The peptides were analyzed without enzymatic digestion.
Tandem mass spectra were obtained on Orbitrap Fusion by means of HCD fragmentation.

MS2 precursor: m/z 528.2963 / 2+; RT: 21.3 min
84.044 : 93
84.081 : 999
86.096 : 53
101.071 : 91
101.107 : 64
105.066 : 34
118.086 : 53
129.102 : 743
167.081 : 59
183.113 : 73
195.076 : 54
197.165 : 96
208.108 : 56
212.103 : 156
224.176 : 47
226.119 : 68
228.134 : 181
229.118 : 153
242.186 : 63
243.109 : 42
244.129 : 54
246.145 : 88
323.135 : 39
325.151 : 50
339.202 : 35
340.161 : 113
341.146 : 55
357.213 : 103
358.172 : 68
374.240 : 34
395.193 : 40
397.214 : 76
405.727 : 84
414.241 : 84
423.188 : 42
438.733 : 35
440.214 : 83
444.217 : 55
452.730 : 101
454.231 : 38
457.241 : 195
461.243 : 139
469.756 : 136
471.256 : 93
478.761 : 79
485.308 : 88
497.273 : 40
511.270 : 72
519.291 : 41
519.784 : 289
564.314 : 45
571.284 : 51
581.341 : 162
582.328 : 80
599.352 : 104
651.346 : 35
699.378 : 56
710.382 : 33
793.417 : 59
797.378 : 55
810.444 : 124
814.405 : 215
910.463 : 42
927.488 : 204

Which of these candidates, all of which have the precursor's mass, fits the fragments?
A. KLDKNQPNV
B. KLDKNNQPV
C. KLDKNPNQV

Result: C, KLDKNPNQV.

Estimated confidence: confident
Peaks accounted for:
y1: 118.086
y2: 246.145
y4: 457.241
y5: 571.284
y6: 699.378
y7: 814.405
y8: 927.488
b2: 242.186
b3: 357.213
b4: 485.308
b5: 599.352
b7: 810.444
b7++: 405.727
b8++: 469.756
y2-H2O: 228.134
y2-NH3: 229.118
y4-NH3: 440.214
y7-NH3: 797.378
y8-NH3: 910.463
b2-H2O: 224.176
b3-H2O: 339.202
b5-H2O: 581.341
b5-NH3: 582.328
b7-NH3: 793.417
b7-NH3++: 397.214
b8-NH3++: 461.243
a1: 101.107
parent-H2O++: 519.291
parent-NH3++: 519.784
int NP: 212.103
int NQ: 243.109
int DK: 244.129
int PNQ: 340.161
int DKN: 358.172
int LDKN: 471.256
imm(Q-NH3): 84.044
imm(K-NH3): 84.081
imm(L/I): 86.096
imm(Q): 101.071